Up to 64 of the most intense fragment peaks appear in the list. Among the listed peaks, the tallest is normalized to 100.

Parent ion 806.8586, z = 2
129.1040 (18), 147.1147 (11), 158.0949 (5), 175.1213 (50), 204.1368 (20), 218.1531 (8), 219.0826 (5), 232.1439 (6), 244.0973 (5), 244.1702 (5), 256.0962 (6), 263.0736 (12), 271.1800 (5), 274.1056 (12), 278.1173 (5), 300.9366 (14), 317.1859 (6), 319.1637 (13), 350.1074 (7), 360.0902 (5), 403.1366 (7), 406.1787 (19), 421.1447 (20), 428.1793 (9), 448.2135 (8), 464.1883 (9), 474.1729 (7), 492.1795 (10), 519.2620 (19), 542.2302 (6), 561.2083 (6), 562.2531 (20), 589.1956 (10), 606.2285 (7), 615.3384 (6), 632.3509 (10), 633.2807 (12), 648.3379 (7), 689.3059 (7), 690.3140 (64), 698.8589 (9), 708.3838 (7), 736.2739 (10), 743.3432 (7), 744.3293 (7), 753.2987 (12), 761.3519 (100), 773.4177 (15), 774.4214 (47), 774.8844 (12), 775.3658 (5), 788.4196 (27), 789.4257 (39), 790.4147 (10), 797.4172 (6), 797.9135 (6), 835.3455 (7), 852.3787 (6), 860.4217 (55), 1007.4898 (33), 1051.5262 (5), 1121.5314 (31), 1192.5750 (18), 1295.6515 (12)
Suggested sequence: AADM[Dioxidation]ANFVAGANEDGK
Estimated confidence: fairly confident
Modifications: dioxidation on M4
Precursor mass error: +11.9 ppm
Backbone bonds with an ion: 11 of 15
Source protein: Proline--tRNA ligase (proS, A0ABN1PZN9)
Taxon: Leuconostoc gasicomitatum
Peak labels: y1 +K 147.11; y2 +G 204.14; y3 +D 319.16; y4 +E 448.21; y5 +N 562.25; y7 +GA 690.31; y8 +A 761.35; y9 +V 860.42; y10 +F 1007.49; y11 +N 1121.53; y12 +A 1192.58; b4 421.14; b5 +A 492.18; b6 +N 606.23; b7 +F 753.30; y1-H2O 129.10; y8-H2O 743.34; y8-NH3 744.33; b4-H2O 403.14; b5-H2O 474.17; b6-NH3 589.20; b7-NH3 736.27; b8-NH3 835.35; a5 464.19; NE internal 244.10; ADM[Dioxidation] internal 350.11

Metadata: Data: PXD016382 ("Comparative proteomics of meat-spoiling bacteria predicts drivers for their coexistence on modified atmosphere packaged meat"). Proteolysis: trypsin. Setup: Q Exactive HF-X, HCD.